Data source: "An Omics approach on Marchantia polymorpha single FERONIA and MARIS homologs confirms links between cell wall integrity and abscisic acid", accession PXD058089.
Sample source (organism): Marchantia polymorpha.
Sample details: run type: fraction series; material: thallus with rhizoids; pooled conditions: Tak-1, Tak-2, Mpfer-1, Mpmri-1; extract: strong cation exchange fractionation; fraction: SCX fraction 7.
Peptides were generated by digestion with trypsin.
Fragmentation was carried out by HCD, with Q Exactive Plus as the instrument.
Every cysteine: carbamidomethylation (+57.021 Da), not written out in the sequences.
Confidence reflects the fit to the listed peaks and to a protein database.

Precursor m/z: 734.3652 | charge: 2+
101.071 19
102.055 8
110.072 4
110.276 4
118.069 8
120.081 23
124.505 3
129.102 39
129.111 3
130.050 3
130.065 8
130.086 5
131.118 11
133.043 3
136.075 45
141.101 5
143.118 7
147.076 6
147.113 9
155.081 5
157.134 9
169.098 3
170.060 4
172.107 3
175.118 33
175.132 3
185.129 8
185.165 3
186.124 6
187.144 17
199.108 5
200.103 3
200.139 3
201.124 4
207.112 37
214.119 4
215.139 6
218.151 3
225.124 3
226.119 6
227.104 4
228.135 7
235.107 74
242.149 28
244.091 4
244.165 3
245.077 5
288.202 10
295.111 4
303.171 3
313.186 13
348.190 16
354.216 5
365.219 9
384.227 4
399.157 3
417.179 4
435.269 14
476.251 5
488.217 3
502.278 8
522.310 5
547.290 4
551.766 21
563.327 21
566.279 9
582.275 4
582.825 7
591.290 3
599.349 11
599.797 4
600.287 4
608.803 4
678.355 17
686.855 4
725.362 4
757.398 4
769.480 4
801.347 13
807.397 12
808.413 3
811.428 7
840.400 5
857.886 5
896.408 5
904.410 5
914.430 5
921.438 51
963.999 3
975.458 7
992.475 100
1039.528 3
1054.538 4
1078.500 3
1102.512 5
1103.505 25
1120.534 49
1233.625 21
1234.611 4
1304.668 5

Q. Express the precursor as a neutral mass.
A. 1466.716 Da, where the mass equals 2 times (m/z − 1.00728).

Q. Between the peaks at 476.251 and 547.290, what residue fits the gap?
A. The peaks are 71.039 apart, matching alanine (A) with residue mass 71.037.

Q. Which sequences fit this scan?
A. YALQANEDQFLR
Estimated probability: 0.99

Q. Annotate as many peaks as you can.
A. [(101.071, "Imm-Q"), (102.055, "Imm-E"), (120.081, "Imm-F"), (136.075, "Imm-Y"), (157.134, "int(AL-CO)"), (172.107, "int(QA-CO)"), (175.118, "y1"), (185.129, "int(AL)"), (200.103, "int(QA)"), (207.112, "a2"), (235.107, "b2"), (242.149, "int(LQ)"), (244.091, "int(NE)"), (245.077, "int(ED)"), (288.202, "y2"), (313.186, "int(ALQ)"), (348.190, "b3"), (435.269, "y3"), (476.251, "b4"), (547.290, "b5"), (551.766, "y9-H2O^2"), (563.327, "y4"), (608.803, "y10-NH3^2"), (678.355, "y5"), (725.362, "precursor-H2O^2"), (807.397, "y6"), (904.410, "y7-NH3"), (921.438, "y7"), (975.458, "y8-NH3"), (992.475, "y8"), (1103.505, "y9-NH3"), (1120.534, "y9"), (1233.625, "y10")]